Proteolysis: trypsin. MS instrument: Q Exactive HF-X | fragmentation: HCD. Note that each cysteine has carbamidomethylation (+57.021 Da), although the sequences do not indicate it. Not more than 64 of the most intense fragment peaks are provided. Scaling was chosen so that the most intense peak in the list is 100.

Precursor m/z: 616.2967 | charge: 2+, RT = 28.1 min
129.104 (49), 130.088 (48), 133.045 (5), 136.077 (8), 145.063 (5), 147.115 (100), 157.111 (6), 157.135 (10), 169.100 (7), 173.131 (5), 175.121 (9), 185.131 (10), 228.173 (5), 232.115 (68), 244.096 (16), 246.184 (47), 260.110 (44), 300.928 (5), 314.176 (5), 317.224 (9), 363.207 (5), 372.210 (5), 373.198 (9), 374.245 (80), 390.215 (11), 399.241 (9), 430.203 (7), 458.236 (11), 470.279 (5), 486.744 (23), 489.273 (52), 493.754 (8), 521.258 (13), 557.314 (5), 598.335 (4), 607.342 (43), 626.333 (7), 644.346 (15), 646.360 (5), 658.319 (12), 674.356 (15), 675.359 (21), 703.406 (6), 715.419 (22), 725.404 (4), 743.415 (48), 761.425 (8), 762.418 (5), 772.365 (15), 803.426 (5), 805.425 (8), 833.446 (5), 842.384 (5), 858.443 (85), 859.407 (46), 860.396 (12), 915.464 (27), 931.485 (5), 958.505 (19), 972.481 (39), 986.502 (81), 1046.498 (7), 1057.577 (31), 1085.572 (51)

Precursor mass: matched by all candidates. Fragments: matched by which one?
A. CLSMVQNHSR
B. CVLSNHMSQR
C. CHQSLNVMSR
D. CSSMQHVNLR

CVLSNHMSQR (B). Per candidate, the matched b and y ions number 1 for A, 10 for B, 1 for C and 1 for D.

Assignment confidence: confident
Fragment matches: [(175.121, "y1 +R"), (390.215, "y3 +SQ"), (521.258, "y4 +M"), (658.319, "y5 +H"), (772.365, "y6 +N"), (430.203, "y7++ +S"), (972.481, "y8 +L"), (486.744, "y8++"), (260.110, "b2 +CV"), (373.198, "b3 +L"), (842.384, "b7"), (157.111, "y1-H2O"), (372.210, "y3-H2O"), (133.045, "a1"), (232.115, "a2")]
Likely interfering peptide: RLEASSVNGAVK (2+, m/z 615.85): y1 147.115, y2 246.184, y3 317.224, y4 374.245, b3 399.241, b4 470.279, b5 557.314, b6 644.346, b7 743.415, y8 761.425